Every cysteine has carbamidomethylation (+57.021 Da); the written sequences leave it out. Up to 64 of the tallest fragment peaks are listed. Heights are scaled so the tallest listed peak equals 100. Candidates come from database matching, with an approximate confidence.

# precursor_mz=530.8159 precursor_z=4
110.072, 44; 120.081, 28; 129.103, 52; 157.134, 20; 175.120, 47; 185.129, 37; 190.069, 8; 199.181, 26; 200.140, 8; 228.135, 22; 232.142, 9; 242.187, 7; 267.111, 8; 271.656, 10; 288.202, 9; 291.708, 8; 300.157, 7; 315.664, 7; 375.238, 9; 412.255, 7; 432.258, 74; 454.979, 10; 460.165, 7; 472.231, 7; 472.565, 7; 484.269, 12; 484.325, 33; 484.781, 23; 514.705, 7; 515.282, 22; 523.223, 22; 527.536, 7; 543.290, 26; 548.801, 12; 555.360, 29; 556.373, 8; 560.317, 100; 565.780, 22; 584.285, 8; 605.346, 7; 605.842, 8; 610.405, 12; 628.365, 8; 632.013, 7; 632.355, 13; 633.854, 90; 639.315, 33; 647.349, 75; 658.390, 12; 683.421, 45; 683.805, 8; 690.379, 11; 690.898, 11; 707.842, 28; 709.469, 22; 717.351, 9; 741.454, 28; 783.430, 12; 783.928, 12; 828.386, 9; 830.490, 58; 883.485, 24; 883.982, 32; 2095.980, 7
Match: ILKSLGELGLEHFQAPLVR
Est. probability: 99%
Not ruled out: nothing close
Mods: none | Molecular formula: C98H162N26O26 | Calculated mass: 2119.2154 Da | Error: +9.0 ppm | Cleavages seen: 13 of 18 | Taxon: Homo sapiens | Precursor neutral mass: 2119.234 Da | Order not shown by the fragments: L5-E7, P16-V18
Annotation: 175.120 = y1, 484.325 = y4, 555.360 = y5, 683.421 = y6, 830.490 = y7, 484.269 = y8++, 548.801 = y9++, 605.346 = y10++, 633.854 = y11++, 560.317 = y15+++, 883.485 = y16++, 632.013 = y17+++, 741.454 = b7, 783.430 = b14++, 199.181 = a2, 242.187 = int(LK), 267.111 = int(EH), 300.157 = int(LGE), 110.072 = immonium H, 120.081 = immonium F, 605.842 = y10++ isotope, 783.928 = b14++ isotope, 883.982 = y16++ isotope

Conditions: This sample is of Homo sapiens origin. Protease for the digest: trypsin. Fragmentation was done with HCD.